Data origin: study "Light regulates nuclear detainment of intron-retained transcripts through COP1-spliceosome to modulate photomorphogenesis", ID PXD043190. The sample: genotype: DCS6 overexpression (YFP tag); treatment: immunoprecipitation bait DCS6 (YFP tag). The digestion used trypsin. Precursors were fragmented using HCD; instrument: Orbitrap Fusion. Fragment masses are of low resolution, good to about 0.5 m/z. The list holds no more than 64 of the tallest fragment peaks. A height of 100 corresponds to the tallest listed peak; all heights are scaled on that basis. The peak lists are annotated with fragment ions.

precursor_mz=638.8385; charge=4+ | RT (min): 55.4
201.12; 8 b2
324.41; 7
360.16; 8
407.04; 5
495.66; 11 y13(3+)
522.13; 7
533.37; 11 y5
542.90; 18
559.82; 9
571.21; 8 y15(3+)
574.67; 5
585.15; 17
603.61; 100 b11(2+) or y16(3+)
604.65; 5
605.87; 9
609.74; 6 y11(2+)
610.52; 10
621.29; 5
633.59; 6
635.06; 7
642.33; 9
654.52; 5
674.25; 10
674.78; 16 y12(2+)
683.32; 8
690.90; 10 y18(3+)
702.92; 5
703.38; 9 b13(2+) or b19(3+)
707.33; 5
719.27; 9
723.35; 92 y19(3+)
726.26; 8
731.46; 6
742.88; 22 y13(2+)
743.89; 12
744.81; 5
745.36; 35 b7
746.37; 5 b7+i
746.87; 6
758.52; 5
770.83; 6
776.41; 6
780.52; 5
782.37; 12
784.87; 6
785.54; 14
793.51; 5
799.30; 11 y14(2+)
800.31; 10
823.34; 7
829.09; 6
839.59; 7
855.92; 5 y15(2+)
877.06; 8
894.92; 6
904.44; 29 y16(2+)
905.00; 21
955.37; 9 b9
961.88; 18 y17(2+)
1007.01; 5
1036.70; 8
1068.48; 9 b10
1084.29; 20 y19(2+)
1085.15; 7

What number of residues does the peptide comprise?
The peptide is 23 residues long.

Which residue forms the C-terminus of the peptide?
K, that is, lysine.

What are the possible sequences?
- TVGKPFDPLLHEAISREESEAVK (very strong)

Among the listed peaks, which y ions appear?
y5, y11, y12, y13, y14, y15, y16, y17, y18 and y19.

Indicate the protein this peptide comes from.
GrpE protein homolog (C24_LOCUS3506, A0A5S9WM58), residues 211 to 233 (other genes whose proteins hold it: 1).

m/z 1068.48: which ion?
m/z 1068.48 is b10: the first 10 residues (TVGKPFDPLL), charge 1+.